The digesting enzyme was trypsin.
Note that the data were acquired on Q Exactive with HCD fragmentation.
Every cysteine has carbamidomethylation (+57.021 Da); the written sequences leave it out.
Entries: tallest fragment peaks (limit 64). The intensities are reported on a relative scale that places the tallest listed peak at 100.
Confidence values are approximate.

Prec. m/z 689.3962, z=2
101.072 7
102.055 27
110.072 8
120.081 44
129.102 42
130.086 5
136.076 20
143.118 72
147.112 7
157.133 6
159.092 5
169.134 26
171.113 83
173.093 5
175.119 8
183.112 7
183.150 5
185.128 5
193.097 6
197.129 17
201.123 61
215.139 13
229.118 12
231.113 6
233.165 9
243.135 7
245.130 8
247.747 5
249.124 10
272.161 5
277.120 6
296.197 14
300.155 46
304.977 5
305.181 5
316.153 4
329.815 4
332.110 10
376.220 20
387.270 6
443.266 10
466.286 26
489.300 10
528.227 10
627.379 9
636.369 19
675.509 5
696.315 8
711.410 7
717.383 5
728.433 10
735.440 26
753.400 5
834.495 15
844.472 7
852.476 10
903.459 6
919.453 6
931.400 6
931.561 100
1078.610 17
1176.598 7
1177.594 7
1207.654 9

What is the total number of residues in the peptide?
The peptide has 13 residues.

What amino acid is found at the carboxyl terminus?
It is lysine (K).

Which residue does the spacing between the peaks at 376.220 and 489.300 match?
Observed difference: 113.080. Matching residue: leucine or isoleucine (L/I). Residue mass: 113.084.

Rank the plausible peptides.
GLEFPVVFIAGTK, 0.99

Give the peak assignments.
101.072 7 none
102.055 27 imm. E
110.072 8 none
120.081 44 imm. F
129.102 42 y_1-H2O
130.086 5 y_1-NH3
136.076 20 none
143.118 72 a_2
147.112 7 y_1
157.133 6 int. IA-CO
159.092 5 none
169.134 26 int. PV-CO
171.113 83 b_2
173.093 5 none
175.119 8 none
183.112 7 none
183.150 5 none
185.128 5 int. IA
193.097 6 none
197.129 17 int. PV
201.123 61 none
215.139 13 int. LE-CO
229.118 12 none
231.113 6 none
233.165 9 none
243.135 7 int. LE
245.130 8 int. FP
247.747 5 none
249.124 10 int. EF-CO
272.161 5 a_3
277.120 6 int. EF
296.197 14 int. PVV
300.155 46 b_3
304.977 5 none
305.181 5 y_3
316.153 4 none
329.815 4 none
332.110 10 none
376.220 20 y_4
387.270 6 none
443.266 10 int. FPVV
466.286 26 y_9^2
489.300 10 y_5
528.227 10 none
627.379 9 none
636.369 19 y_6
675.509 5 none
696.315 8 none
711.410 7 none
717.383 5 none
728.433 10 none
735.440 26 y_7
753.400 5 none
834.495 15 y_8
844.472 7 none
852.476 10 none
903.459 6 none
919.453 6 none
931.400 6 none
931.561 100 y_9
1078.610 17 y_10
1176.598 7 none
1177.594 7 none
1207.654 9 y_11

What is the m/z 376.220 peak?
The ion y_4 gives the peak at m/z 376.220; it corresponds to the last 4 residues (AGTK), charge 1+.

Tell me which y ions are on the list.
y1, y3, y4, y5, y6, y7, y8, y9, y10 and y11.

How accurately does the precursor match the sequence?
The calculated m/z is 689.3925, so the error is +5.4 ppm.